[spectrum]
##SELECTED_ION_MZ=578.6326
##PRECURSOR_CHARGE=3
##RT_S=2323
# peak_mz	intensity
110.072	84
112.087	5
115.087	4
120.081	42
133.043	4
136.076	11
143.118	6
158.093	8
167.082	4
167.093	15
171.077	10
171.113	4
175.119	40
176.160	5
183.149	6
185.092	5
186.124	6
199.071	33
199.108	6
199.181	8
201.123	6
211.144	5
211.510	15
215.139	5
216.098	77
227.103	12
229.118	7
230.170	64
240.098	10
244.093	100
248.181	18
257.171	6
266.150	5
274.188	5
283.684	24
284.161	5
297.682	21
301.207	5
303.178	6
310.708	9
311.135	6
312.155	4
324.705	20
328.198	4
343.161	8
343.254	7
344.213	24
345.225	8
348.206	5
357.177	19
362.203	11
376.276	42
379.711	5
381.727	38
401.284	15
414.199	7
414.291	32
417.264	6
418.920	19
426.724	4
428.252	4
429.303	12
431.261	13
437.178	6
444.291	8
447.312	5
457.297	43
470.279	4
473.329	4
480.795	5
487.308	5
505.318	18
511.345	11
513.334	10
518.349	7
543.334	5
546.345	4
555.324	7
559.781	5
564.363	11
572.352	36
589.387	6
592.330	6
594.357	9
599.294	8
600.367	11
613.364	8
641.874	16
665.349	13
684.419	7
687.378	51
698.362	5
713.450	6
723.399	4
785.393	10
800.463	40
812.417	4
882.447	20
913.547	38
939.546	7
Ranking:
  [TMT6plex]-NLHEEPSVFNYR | very strong, 99%
Mods: a TMT 6/10/11-plex tag on the N-terminus | Elemental formula: C75[13C]4H117N20[15N]O23 | Precursor mass error: +1.4 ppm | Explained intensity: 29% | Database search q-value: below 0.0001 | Neutral mass: 1732.876 Da | Order not fixed by the main ion series: F9-Y11
Identified fragments:
175.119 y1 +R
599.294 y4 +FNY
698.362 y5 +V
785.393 y6 +S
882.447 y7 +P
344.213 b1 +[TMT6plex]-N
457.297 b2 +L
594.357 b3 +H
297.682 b3(2+)
723.399 b4 +E
362.203 b4(2+)
426.724 b5(2+) +E
158.093 y1-NH3
429.303 a2
266.150 internal-PSV-H2O
284.161 internal-PSV
110.072 immonium H
112.087 immonium R-NH3
120.081 immonium F
136.076 immonium Y
230.170 tag ion
Probably co-isolated: [TMT6plex]-LAPHNVVVEGQPELSHK[TMT6plex], 4+, precursor 578.83. Ions: y1 376.276, b2 414.291, b3 511.345, y2 513.334, y3 600.367, y4 713.450, y6 939.546

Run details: The sample is from Synechococcus elongatus PCC 7942 = FACHB-805. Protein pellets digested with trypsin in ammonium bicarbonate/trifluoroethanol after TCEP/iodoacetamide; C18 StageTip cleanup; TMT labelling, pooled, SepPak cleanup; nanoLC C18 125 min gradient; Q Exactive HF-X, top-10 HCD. Sample details: strain: PCC 7942. Protein digestion was performed with trypsin.